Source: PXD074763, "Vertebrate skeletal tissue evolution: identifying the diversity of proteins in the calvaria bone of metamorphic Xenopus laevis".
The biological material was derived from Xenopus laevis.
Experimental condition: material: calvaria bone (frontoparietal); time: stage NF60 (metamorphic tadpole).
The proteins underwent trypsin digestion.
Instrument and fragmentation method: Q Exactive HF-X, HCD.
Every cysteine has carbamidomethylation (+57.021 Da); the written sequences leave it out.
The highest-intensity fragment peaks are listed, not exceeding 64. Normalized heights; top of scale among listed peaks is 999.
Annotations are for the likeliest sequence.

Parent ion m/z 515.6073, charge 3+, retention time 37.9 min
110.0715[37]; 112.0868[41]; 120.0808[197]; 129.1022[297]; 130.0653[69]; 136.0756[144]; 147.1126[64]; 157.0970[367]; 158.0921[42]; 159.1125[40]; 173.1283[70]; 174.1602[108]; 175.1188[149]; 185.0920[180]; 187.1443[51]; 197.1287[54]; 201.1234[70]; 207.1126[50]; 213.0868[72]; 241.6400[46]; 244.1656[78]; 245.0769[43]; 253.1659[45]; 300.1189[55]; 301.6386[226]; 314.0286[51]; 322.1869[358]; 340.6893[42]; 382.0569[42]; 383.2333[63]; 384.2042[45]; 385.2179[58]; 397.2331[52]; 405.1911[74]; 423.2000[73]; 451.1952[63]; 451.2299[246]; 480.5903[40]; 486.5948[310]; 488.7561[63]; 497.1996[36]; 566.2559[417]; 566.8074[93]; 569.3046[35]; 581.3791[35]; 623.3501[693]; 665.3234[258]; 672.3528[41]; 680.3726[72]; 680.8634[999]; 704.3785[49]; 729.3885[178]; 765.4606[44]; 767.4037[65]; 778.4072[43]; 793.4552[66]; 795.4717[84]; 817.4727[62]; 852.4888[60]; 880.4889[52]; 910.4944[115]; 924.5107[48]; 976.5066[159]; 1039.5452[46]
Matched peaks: 680.86 y11(2+), 623.35 y10(2+), 566.26 y4, 157.10 a2, 322.19 y2, 486.59 y12(3+), 665.32 y5, 451.23 y3, 120.08 imm. F, 185.09 b2, 729.39 y12(2+), 976.51 y8, 175.12 y1, 566.81 y9(2+), 680.37 int(PDLRPT), 213.09 int(PD), 767.40 b7, 488.76 y8(2+), 852.49 a8, 385.22 int(DLR), 300.12 b3, 880.49 b8, 384.20 b7(2+), 245.08 int(DE), 778.41 y6, 158.09 y1-17, 672.35 y11-17(2+), 112.09 imm. R-17, 569.30 b5
ID: SPDLRPTLVDEFR [0.99]
Mods: none
Chemical formula: C68H109N19O22
Theoretical neutral mass: 1543.7995 Da
Error: +0.4 ppm
Explained intensity: 68%
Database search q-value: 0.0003
Order not shown by the fragments: P6-T7